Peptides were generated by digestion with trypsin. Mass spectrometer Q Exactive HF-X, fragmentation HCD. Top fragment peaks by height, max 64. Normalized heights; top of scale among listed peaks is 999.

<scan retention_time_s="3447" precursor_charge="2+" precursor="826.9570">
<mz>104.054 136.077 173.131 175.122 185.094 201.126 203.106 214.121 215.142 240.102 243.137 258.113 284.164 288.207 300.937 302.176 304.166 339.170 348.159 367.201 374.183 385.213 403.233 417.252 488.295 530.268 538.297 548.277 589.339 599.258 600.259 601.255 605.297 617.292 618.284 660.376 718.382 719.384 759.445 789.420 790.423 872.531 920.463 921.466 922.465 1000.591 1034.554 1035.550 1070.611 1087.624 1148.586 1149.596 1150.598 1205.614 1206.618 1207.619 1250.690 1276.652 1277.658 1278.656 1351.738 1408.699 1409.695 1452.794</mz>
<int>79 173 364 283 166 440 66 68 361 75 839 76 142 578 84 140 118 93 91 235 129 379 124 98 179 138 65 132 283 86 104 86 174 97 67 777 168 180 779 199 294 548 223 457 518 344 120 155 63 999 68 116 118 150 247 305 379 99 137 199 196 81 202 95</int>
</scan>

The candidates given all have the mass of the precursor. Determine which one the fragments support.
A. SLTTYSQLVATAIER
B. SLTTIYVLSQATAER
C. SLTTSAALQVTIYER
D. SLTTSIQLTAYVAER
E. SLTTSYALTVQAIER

Chosen: A (SLTTYSQLVATAIER).

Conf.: confident, 99%
Peak labels:
136.077	Imm-Y
173.131	a_2
175.122	y_1
185.094	internal TT-H2O
201.126	b_2
203.106	internal TT
215.142	internal LT
243.137	internal IE
284.164	b_3-H2O
302.176	b_3
304.166	y_2
385.213	b_4-H2O
417.252	y_3
548.277	b_5-H2O
589.339	y_5
660.376	y_6
718.382	y_13-NH3²⁺
759.445	y_7
872.531	y_8
1000.591	y_9
1087.624	y_10
1250.690	y_11
1351.738	y_12
1452.794	y_13